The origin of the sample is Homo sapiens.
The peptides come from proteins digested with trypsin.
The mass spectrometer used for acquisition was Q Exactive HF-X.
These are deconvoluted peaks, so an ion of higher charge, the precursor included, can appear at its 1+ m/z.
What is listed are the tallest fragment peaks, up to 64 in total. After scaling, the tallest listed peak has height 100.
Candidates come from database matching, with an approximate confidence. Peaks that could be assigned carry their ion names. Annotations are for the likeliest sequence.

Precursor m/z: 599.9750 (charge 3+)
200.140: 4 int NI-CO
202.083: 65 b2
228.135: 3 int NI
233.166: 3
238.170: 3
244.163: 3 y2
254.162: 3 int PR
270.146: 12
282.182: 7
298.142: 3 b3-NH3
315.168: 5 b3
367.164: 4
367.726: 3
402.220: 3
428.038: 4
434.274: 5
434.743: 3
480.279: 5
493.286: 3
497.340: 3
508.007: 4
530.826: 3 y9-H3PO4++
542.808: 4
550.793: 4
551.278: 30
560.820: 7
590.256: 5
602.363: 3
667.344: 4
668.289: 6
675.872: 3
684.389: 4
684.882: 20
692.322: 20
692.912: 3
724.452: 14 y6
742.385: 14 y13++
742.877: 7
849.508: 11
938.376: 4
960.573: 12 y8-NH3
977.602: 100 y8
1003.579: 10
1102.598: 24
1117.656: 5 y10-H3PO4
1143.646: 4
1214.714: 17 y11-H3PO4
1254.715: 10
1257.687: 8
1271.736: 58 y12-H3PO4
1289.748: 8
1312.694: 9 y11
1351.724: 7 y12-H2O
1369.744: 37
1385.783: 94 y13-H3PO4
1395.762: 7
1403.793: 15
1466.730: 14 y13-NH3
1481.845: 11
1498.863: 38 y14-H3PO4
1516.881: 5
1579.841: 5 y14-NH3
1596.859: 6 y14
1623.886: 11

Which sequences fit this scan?
SNINGPGT[+79.9663]PRPLNRPK
Reliability: very strong, 99%

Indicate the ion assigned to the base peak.
The m/z 977.602 peak is y8, meaning the last 8 residues (PRPLNRPK), charge 1+.

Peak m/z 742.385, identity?
The ion at m/z 742.385 is y13++, corresponding to the last 13 residues (NGPGTPRPLNRPK), charge 2+.

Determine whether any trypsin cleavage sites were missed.
No site was missed.

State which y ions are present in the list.
y2, y6, y8, y11, y13 and y14.